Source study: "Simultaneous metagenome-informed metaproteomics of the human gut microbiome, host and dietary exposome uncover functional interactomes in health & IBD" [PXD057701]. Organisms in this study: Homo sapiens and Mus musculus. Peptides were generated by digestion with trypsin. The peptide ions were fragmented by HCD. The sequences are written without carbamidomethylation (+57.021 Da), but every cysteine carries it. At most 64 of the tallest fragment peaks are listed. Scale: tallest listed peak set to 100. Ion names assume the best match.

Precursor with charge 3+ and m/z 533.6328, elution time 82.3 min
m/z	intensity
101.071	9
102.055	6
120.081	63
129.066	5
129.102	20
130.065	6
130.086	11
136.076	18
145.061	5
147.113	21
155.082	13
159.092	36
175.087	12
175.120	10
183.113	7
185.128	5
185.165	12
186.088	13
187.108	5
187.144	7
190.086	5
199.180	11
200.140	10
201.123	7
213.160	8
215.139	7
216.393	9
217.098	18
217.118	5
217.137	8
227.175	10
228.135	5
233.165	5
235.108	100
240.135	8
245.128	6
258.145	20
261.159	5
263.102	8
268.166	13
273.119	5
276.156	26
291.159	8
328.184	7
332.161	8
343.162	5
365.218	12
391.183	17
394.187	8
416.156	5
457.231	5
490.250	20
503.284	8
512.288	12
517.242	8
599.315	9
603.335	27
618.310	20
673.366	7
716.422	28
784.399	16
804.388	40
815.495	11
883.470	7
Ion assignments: y1 at 147.113, y2 at 276.156, y3 at 391.183, y4 at 490.250, y5 at 603.335, y6 at 716.422, y7 at 815.495, b2 at 155.082, b3 at 268.166, b4 at 365.218, b5 at 512.288, b6 at 599.315, b8 at 784.399, b9 at 883.470, y1-H2O at 129.102, y1-NH3 at 130.086, y2-H2O at 258.145, SGQ internal at 273.119, LVD internal at 328.184, PFS internal at 332.161, LVDE internal at 457.231, PFSGQ internal at 517.242, imm. Q at 101.071, imm. E at 102.055, imm. F at 120.081
ID: PGLPFSGQVLLVDEK (prob. 99%)
PTMs: none
Molecular formula: C74H119N17O22
Mass error: +3.1 ppm
Explained intensity: 45%
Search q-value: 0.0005
Species: Mus musculus
Order taken from the database: P1-G2, G7-Q8